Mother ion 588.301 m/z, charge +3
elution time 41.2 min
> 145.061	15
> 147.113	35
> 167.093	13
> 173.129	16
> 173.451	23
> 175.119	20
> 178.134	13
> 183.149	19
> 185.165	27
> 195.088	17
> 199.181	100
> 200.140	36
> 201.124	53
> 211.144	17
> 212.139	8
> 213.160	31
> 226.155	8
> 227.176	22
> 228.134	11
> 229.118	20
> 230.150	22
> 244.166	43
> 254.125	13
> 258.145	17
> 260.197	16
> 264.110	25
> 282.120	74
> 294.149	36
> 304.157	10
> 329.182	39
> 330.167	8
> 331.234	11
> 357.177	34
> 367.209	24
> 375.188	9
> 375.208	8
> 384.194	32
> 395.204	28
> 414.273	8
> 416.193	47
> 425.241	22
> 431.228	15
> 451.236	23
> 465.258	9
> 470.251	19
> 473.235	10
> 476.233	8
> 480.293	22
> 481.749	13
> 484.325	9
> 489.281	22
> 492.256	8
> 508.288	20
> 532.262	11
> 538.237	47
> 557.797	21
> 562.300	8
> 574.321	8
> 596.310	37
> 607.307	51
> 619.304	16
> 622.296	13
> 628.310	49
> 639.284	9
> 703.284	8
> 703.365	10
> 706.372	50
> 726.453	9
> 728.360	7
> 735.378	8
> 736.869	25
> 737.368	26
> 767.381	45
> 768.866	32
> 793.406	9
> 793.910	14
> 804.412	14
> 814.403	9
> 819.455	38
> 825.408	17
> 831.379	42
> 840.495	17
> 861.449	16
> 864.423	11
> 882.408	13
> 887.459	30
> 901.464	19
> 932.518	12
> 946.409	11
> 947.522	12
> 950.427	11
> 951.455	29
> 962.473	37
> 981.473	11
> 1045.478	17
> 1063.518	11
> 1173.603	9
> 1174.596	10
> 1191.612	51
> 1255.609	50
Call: ILSGHPLVDHREDM[Oxidation]K
Probability correct: 0.99
PTMs: oxidation on M14
Theoretical neutral mass: 1761.8832 Da
Backbone bonds with an ion: 8 of 14
Protein match: UDP-3-O-acylglucosamine N-acyltransferase (lpxD, Q8R6D9)
Measured neutral mass: 1761.881 Da
Matched peaks:
199.181: a2
282.120: int(SGH)
1191.612: y10-CH4SO
1255.609: y10
628.310: y10++
538.237: int(DHRE)
416.193: y6++
767.381: y6-CH4SO
831.379: y6
596.310: y10-CH4SO++
294.149: y2
147.113: y1
768.866: y13++
384.194: y6-CH4SO++
395.204: int(LSGH)
737.368: y13-CH4SO++ iso1
736.869: y13-CH4SO++
264.110: int(SGH-H2O)
480.293: a5
230.150: y2-CH4SO
425.241: int(PLVD)
227.176: b2
508.288: b5
1045.478: y8
825.408: y14++
258.145: int(LSG)
619.304: y10-H2O++
793.910: y14-CH4SO++ iso1
882.408: y7-CH4SO
932.518: b9
981.473: y8-CH4SO
946.409: y7
793.406: y14-CH4SO++
735.378: b13++
562.300: int(PLVDH)

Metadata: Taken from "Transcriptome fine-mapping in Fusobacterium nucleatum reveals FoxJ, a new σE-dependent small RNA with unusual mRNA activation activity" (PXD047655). Taxonomy: Fusobacterium nucleatum subsp. nucleatum ATCC 23726. Sample conditions: strain: ATCC 23726; material: cells; genome: NZ_CP028109.1. For digestion, trypsin was used. The instrument in this experiment was Orbitrap Fusion; ions were fragmented by HCD.